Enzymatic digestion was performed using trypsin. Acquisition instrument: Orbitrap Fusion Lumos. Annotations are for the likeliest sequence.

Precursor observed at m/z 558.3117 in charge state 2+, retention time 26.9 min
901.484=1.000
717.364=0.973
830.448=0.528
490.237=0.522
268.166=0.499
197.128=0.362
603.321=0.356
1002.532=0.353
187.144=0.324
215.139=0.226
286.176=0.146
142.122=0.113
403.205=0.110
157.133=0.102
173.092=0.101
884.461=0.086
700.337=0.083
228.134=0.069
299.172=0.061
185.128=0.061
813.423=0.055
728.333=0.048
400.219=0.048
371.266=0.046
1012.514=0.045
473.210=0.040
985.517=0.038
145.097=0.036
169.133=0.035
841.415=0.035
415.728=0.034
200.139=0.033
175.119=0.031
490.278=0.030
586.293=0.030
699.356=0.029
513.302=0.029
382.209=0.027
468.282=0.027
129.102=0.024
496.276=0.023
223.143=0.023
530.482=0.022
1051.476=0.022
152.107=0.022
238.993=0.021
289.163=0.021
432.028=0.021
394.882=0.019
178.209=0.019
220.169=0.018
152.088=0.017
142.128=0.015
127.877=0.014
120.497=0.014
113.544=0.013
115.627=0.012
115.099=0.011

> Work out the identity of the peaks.
ion	m/z
y1	175.12
y2	289.16
y3	403.21
y4	490.24
y5	603.32
y6	717.36
y7	830.45
y7²⁺	415.73
y8	901.48
y9	1002.53
b2	215.14
b3	286.18
b5	513.30
y4-NH3	473.21
y5-NH3	586.29
y6-H2O	699.36
y6-NH3	700.34
y7-NH3	813.42
y8-NH3	884.46
b2-H2O	197.13
b3-H2O	268.17
b5-NH3	496.28
a2	187.14
internal TA-CO	145.10
internal AL-CO	157.13
internal TA	173.09
internal AL	185.13
internal LN-CO	200.14
internal LN	228.13
internal ALN	299.17
internal TALN	400.22

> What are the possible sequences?
1) ITALNLSNNR | near certain

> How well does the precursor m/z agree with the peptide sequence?
Against the calculated m/z of 558.3120, the error is -0.6 ppm.

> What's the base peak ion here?
What appears at m/z 901.484 is y8, namely the last 8 residues (ALNLSNNR), charge 1+.